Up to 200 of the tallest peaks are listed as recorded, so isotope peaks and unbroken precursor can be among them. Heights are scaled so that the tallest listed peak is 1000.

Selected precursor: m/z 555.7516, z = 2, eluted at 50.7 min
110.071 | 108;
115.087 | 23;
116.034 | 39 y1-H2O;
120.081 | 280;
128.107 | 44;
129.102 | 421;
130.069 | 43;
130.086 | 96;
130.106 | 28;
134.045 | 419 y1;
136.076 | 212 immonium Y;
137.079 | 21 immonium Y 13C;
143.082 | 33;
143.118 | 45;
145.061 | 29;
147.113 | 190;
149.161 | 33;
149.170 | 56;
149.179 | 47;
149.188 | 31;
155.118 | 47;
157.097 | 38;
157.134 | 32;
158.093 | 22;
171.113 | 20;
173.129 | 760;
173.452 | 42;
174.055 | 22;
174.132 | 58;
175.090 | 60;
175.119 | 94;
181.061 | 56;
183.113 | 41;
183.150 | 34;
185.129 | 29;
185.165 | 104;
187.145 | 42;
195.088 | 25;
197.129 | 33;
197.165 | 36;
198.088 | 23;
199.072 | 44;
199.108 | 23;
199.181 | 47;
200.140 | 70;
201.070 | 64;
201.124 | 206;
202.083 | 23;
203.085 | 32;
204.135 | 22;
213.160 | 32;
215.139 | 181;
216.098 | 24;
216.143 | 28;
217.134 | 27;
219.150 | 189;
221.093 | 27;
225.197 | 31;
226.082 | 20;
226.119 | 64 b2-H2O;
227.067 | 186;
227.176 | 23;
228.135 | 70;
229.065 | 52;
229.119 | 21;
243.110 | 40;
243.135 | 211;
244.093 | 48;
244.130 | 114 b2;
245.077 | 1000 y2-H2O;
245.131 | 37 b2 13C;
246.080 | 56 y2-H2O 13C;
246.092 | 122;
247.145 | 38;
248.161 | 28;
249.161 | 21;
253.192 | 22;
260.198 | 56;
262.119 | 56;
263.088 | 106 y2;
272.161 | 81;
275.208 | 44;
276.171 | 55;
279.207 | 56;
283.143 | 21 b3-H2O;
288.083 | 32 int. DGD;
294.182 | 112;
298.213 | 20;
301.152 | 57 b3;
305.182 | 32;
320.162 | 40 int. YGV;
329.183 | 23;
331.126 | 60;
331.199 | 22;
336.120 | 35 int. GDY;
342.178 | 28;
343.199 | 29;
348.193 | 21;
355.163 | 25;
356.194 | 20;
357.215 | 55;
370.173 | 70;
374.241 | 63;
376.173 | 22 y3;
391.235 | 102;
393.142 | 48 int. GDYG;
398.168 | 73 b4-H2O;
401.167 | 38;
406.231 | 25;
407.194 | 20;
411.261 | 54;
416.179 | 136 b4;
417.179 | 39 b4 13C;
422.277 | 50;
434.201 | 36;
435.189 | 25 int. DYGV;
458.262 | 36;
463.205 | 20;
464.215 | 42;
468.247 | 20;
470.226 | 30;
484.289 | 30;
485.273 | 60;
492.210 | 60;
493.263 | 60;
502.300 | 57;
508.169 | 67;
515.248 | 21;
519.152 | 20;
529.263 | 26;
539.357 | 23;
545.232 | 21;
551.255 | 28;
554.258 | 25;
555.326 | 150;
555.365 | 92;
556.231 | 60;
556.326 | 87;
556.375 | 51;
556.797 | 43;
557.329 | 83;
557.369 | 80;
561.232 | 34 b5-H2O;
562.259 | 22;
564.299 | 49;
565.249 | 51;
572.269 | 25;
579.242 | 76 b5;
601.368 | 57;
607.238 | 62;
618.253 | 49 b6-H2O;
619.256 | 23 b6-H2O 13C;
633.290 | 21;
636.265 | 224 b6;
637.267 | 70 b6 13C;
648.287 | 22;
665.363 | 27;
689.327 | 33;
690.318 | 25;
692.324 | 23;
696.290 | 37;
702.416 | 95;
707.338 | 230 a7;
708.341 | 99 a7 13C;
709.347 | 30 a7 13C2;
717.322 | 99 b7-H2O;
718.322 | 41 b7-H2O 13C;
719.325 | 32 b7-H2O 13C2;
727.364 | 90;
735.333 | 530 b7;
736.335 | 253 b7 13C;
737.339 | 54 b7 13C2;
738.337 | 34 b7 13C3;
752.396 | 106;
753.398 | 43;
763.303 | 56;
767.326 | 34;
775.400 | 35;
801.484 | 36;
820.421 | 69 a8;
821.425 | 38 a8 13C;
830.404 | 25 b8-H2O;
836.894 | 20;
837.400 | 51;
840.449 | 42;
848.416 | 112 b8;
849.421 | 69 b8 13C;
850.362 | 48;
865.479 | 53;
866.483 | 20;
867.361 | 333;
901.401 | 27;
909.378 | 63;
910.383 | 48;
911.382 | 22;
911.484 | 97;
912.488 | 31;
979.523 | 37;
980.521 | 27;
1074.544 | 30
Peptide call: KDGDYGVIED, probability 0.99
Modifications: none
Calculated monoisotopic mass: 1109.4877 Da
Bond coverage: 8 of 9
Observed mass: 1109.489 Da

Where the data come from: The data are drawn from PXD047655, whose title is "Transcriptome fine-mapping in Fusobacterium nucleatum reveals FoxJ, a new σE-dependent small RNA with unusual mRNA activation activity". Sample organism: Fusobacterium nucleatum subsp. nucleatum ATCC 23726. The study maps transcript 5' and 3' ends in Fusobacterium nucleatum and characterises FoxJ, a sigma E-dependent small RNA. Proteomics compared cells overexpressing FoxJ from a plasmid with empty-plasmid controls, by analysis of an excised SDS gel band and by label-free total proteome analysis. Sample conditions: strain: ATCC 23726; material: cells; genome: NZ_CP028109.1. The sample was digested using trypsin. Mass spectrometer Orbitrap Fusion, fragmentation HCD.